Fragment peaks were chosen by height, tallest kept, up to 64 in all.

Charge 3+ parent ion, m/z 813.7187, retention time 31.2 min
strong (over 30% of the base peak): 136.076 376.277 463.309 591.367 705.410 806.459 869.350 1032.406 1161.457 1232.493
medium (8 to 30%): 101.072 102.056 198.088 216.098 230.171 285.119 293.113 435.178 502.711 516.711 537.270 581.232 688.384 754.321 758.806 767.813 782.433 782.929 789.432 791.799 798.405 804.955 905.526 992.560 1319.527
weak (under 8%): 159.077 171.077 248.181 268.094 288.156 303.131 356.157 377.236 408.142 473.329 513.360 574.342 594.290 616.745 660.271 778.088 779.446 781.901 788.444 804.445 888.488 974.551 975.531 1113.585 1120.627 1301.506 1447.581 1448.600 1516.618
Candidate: [+229.1629]-FC[+57.0215]GC[+57.0215]DYEASQSVTNQSK[+229.1629] [0.99]
PTMs: a TMT 6/10/11-plex tag on the N-terminus, carbamidomethylation on C2, carbamidomethylation on C4 and a TMT 6/10/11-plex tag on K17
Formula: C96[13C]8H161N25[15N]2O36S2
Explained intensity: 79%
Bonds covered: 16 of 16
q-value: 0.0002
Protein match: Zinc finger, DBF-type containing 2 (Zdbf2, D4A582)
Annotation: y1 = 376.277, y2 = 463.309, y3 = 591.367, y4 = 705.410, y5 = 806.459, y6 = 905.526, y7 = 992.560, y8 = 1120.627, b1 = 377.236, b2 = 537.270, b3 = 594.290, b4 = 754.321, b5 = 869.350, b6 = 1032.406, b7 = 1161.457, b8 = 1232.493, b9 = 1319.527, b10 = 1447.581, y3-NH3 = 574.342, y4-NH3 = 688.384, y5-H2O = 788.444, y5-NH3 = 789.432, y7-H2O = 974.551, y7-NH3 = 975.531, b9-H2O = 1301.506, b11-H2O = 1516.618, int(AS) = 159.077, int(SQ-H2O) = 198.088, int(SQ) = 216.098, int(SQS-H2O) = 285.119, int(SVT) = 288.156, int(YE) = 293.113, int(SQS) = 303.131, int(DYE) = 408.142, imm Q = 101.072, imm E = 102.056, imm Y = 136.076, cleaved tag = 230.171

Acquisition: The material is from Rattus norvegicus. Sample details: material: adenohypophysis; multiplexed conditions: negative control and GnRH (gonadorelin) treated. Protein digestion was performed with trypsin. Spectra from Q Exactive HF, fragmentation method HCD.